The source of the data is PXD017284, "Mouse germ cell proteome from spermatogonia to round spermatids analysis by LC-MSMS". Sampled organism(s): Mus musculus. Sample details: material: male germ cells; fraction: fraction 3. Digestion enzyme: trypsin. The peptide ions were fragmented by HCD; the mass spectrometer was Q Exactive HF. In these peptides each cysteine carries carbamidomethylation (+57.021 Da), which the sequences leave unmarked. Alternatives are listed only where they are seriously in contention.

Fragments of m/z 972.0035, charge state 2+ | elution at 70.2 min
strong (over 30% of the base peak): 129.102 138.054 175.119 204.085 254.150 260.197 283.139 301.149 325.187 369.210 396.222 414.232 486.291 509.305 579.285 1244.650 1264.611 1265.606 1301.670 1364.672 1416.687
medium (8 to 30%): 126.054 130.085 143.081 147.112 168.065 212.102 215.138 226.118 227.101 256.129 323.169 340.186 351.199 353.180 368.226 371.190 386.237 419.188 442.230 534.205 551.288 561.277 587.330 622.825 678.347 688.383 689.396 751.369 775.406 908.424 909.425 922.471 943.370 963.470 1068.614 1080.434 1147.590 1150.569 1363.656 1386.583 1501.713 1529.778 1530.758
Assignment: AAGTLLN(deam)GPPQFSTTPEIK - very strong
PTMs: deamidation on N7
Theoretical neutral mass: 1942.0048 Da
Matched intensity: 51%
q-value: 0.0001
Taxon: Mus musculus
Measured neutral mass: 1941.992 Da
Order not shown by the fragments: G3-T4, P10-Q11, P16-E17
Explained peaks: 129.102 [y1-H2O], 130.085 [y1-NH3], 143.081 [b2], 147.112 [y1], 215.138 [int TL], 226.118 [int PQ], 227.101 [int PE], 260.197 [y2], 283.139 [b4-H2O], 301.149 [b4], 323.169 [int PPQ], 340.186 [int PEI], 386.237 [a5], 396.222 [b5-H2O], 414.232 [b5], 486.291 [y4], 509.305 [b6-H2O], 587.330 [y5], 622.825 [y11 2+], 688.383 [y6], 775.406 [y7], 922.471 [y8], 1147.590 [y10], 1150.569 [b12-H2O], 1244.650 [y11], 1301.670 [y12], 1416.687 [y13], 1529.778 [y14]